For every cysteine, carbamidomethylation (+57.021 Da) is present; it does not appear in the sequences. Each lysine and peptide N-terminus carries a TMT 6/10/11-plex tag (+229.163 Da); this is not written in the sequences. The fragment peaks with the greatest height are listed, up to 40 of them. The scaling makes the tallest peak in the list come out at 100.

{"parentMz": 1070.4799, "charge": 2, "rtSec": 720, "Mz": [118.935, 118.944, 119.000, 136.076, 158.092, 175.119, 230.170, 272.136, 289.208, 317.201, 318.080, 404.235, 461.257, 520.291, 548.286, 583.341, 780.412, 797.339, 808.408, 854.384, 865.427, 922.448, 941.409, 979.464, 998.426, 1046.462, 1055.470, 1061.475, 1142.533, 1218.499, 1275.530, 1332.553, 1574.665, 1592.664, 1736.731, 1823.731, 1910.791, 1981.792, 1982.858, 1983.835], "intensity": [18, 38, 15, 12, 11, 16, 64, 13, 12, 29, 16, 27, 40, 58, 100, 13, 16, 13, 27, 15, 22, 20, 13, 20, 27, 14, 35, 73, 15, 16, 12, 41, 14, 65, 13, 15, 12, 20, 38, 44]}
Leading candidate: SSGSPYGGGYGSGSGSGGYGGR [99%]
Formula: C86[13C]4H131N26[15N]O34
Error: -0.2 ppm
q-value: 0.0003
Taxon: Gallus gallus
Measured neutral mass: 2138.945 Da
Peak annotations:
- 136.076: immonium Y
- 158.092: y(1)-17
- 175.119: y(1)
- 230.170: whole tag
- 272.136: y(3)-17
- 289.208: a(1)
- 317.201: b(1)
- 404.235: b(2)
- 461.257: b(3)
- 520.291: a(4)
- 548.286: b(4)
- 780.412: a(6)
- 797.339: y(9)
- 808.408: b(6)
- 854.384: y(10)
- 865.427: b(7)
- 922.448: b(8)
- 941.409: y(11)
- 979.464: b(9)
- 998.426: y(12)
- 1061.475: precursor-18(2+)
- 1142.533: b(10)
- 1218.499: y(14)
- 1275.530: y(15)
- 1332.553: y(16)
- 1574.665: b(16)
- 1592.664: y(18)
- 1736.731: y(20)
- 1823.731: y(21)

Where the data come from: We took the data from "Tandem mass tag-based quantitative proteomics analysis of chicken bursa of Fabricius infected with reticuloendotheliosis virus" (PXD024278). The sample material stems from Gallus gallus. Sample conditions: strain: specific-pathogen-free chicken; material: bursa of Fabricius; fraction: 5. Enzyme: trypsin. Note that the data were acquired on Q Exactive Plus with HCD fragmentation.